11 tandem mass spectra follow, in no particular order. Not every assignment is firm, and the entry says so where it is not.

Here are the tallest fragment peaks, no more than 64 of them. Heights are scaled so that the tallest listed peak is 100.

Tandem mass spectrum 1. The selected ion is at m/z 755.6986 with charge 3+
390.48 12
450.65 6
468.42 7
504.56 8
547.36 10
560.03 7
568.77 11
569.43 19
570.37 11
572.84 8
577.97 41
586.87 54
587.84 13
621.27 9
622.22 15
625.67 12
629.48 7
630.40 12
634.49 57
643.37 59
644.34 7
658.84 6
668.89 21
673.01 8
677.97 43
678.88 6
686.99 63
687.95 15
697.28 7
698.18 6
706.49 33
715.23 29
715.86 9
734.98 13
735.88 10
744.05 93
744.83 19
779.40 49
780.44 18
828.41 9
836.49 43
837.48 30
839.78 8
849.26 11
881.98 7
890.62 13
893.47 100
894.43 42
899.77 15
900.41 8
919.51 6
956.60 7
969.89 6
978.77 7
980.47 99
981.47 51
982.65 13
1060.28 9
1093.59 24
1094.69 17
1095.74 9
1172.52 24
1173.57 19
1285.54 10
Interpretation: no confident match

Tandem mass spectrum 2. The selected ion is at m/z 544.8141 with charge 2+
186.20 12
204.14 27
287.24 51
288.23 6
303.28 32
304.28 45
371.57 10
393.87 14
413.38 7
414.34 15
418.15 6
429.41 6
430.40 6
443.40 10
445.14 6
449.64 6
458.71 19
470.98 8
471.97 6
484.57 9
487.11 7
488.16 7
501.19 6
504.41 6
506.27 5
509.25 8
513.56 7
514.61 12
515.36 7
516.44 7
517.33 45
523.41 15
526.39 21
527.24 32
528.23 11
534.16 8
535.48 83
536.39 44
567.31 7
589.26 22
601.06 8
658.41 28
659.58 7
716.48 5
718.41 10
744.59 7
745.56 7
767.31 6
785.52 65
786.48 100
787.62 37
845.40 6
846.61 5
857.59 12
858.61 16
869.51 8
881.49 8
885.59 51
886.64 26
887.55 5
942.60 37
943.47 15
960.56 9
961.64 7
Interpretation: FRPSGIQVGK (very likely, 95%)
Interpreted peaks: b7 (786.48); prec-H2O²⁺ (535.48); y8 (785.52); b8 (885.59); b2-NH3 (287.24); b2 (304.28); b9 (942.60); b7 isotope (787.62); y3 (303.28); b6 (658.41); y2 (204.14); b8 isotope (886.64); y5-H2O (526.39); y4-NH3 (414.34); b9 isotope (943.47); y2-H2O (186.20); a8 (857.59); b8²⁺ (443.40); b6 isotope (659.58); y4-H2O (413.38)

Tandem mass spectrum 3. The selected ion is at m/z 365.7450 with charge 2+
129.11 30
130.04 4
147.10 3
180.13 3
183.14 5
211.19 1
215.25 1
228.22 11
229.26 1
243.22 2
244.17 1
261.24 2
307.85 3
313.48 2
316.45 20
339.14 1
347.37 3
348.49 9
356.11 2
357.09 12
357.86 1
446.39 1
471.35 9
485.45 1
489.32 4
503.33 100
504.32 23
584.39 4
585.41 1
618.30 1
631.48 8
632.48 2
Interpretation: VKGVSIK (very likely, 95%)
Interpreted peaks: y5 (503.33); y1-H2O (129.11); y5 isotope (504.32); y6²⁺ (316.45); prec-H2O²⁺ (357.09); b2 (228.22); b5 (471.35); y6 (631.48); b6 (584.39); y3 (347.37); y1 (147.10); y6 isotope (632.48); b6 isotope (585.41); b2-NH3 (211.19)

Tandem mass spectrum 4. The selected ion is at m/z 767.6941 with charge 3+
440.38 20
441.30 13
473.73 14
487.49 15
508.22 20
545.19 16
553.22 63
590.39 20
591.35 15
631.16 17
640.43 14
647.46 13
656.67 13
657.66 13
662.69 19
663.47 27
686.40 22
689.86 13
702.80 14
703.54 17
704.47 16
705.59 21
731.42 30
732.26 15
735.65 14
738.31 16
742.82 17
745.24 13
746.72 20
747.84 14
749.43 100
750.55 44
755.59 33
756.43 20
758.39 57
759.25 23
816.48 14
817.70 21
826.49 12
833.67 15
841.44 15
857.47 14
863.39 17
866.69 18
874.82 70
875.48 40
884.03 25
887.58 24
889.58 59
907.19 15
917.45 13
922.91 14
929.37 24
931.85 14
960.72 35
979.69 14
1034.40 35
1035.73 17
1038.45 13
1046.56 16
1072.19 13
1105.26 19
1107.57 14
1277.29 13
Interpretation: no reliable match

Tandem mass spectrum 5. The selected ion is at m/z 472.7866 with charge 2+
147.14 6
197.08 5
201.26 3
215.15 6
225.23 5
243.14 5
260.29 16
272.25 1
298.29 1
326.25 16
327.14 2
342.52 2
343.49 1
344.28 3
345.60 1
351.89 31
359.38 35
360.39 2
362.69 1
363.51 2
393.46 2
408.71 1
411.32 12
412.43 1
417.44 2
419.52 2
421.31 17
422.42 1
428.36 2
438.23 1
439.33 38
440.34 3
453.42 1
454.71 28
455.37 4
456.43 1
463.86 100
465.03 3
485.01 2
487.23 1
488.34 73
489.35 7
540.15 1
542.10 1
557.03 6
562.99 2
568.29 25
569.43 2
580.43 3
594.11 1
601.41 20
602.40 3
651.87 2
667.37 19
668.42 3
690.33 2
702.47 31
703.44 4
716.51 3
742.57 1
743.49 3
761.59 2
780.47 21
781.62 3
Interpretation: EITLEVLK (near certain, 99%)
Interpreted peaks: prec-H2O²⁺ (463.86); y4 (488.34); b4-H2O (439.33); y3 (359.38); y6²⁺ (351.89); y6 (702.47); b5-H2O (568.29); b7-H2O (780.47); y5 (601.41); b6-H2O (667.37); y2 (260.29); b3-H2O (326.25); y4 isotope (489.35); y1 (147.14); a2 (215.15); b2 (243.14); b2-H2O (225.23); y6 isotope (703.44); b3 (344.28); b6-H2O isotope (668.42); b7-H2O isotope (781.62); b4-H2O isotope (440.34); y5 isotope (602.40); b5-H2O isotope (569.43); y3 isotope (360.39)

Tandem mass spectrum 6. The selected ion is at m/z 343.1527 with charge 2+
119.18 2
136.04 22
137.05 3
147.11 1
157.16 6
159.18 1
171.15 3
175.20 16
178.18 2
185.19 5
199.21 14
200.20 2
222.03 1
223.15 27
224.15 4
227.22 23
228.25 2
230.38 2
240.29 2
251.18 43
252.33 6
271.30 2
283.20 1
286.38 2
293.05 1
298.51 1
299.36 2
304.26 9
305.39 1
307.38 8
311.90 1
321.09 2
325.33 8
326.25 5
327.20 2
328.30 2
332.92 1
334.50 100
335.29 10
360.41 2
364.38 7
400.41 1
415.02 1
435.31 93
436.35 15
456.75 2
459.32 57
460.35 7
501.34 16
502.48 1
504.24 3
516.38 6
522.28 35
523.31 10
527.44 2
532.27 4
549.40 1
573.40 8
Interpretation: unidentified

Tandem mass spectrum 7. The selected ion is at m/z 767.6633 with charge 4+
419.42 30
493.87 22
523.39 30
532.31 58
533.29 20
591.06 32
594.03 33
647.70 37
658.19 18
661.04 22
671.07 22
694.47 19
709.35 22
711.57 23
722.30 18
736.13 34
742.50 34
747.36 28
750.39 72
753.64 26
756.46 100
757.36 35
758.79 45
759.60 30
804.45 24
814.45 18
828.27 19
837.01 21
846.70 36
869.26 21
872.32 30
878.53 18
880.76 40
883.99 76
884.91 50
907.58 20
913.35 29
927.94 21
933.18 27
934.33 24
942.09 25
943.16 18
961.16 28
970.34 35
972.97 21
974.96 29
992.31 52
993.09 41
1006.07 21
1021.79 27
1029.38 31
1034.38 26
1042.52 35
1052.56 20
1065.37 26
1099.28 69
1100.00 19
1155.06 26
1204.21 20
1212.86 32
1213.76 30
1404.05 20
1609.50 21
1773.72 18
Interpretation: none found

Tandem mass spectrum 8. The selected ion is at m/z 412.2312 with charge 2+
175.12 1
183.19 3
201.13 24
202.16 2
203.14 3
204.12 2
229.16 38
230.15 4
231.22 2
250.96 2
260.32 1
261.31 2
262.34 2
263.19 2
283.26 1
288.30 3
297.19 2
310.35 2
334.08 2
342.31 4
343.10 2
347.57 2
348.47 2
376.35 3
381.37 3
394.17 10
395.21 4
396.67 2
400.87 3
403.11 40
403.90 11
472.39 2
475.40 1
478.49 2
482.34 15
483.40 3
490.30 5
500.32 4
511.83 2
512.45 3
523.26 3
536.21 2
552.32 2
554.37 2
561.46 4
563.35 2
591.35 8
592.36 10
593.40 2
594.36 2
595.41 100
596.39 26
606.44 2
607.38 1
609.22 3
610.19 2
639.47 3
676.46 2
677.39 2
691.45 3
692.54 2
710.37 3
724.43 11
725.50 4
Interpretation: VEITAYK (very likely, 85%)
Interpreted peaks: y5 (595.41); prec-H2O²⁺ (403.11); b2 (229.16); y5 isotope (596.39); a2 (201.13); y4 (482.34); y6 (724.43); b3 (342.31); y6 isotope (725.50); y3 (381.37); y4 isotope (483.40)

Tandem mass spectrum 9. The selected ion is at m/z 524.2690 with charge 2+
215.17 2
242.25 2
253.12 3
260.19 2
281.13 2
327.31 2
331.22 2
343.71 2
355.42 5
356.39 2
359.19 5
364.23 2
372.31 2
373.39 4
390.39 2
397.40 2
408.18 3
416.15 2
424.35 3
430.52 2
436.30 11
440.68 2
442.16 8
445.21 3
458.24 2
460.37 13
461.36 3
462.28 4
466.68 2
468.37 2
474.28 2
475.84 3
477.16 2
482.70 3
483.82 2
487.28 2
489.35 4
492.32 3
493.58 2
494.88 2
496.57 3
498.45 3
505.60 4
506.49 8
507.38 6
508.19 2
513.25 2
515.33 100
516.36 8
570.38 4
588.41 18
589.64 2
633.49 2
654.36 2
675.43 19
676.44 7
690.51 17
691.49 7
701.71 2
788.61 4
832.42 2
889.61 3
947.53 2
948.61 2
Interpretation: TGTISGAPSEK (likely, 75%)
Interpreted peaks: prec-H2O²⁺ (515.33); y7 (675.43); y6 or b7 (588.41); y4 or b5 (460.37); y9-H2O²⁺ (436.30); y7 isotope (676.44); b4-H2O (355.42); a6 (489.35); y8 (788.61); b4 (373.39); y9 (889.61); b3-H2O (242.25)

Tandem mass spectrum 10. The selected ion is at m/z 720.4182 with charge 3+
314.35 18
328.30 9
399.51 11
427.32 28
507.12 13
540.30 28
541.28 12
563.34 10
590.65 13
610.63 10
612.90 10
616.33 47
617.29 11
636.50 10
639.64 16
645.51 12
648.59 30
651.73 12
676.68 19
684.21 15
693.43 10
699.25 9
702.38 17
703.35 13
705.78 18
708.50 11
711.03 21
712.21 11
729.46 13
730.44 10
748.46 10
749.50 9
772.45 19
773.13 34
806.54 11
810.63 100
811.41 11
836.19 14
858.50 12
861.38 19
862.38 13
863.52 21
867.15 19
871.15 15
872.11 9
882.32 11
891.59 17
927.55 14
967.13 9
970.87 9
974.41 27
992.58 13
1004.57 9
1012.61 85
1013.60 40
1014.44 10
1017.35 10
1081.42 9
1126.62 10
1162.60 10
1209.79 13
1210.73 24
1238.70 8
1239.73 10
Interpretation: IVDVIPGKPVIGLEIPNTER (very likely, 90%)
Interpreted peaks: y15²⁺ (810.63); y5 (616.33); b5 (540.30); b4 (427.32); y18²⁺ (974.41); b15²⁺ (772.45); y16²⁺ (867.15); y6 (729.46); b5 isotope (541.28); y7 (858.50); b13²⁺ (651.73); y5 isotope (617.29); b3 (328.30)

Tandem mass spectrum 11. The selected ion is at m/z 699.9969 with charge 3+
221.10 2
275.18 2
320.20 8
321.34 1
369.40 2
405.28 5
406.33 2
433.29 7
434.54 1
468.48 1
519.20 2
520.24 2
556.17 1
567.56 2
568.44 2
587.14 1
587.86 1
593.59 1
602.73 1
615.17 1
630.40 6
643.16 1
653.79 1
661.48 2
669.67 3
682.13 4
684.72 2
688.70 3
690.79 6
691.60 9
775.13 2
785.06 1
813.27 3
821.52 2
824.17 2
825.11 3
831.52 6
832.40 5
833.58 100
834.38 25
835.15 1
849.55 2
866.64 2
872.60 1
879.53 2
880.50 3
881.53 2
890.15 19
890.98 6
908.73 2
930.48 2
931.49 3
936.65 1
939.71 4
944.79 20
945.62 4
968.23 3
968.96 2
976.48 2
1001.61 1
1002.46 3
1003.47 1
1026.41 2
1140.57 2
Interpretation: YGVIPADDIYESYKDNHV (near certain, 98%)
Interpreted peaks: y14²⁺ (833.58); b9 (944.79); y15²⁺ (890.15); y11²⁺ (691.60); b3 (320.20); b4 (433.29); b8 (831.52); a4 (405.28); y16²⁺ (939.71); b9 isotope (945.62); y17²⁺ (968.23); y16-H2O²⁺ (930.48); y3 (369.40)

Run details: The study covers Bathymodiolus thermophilus and Bathymodiolus azoricus. Conditions of this sample: material: gill tissue. Enzymatic digestion was performed using trypsin. MS2 resolution: low (0.5 m/z tolerance).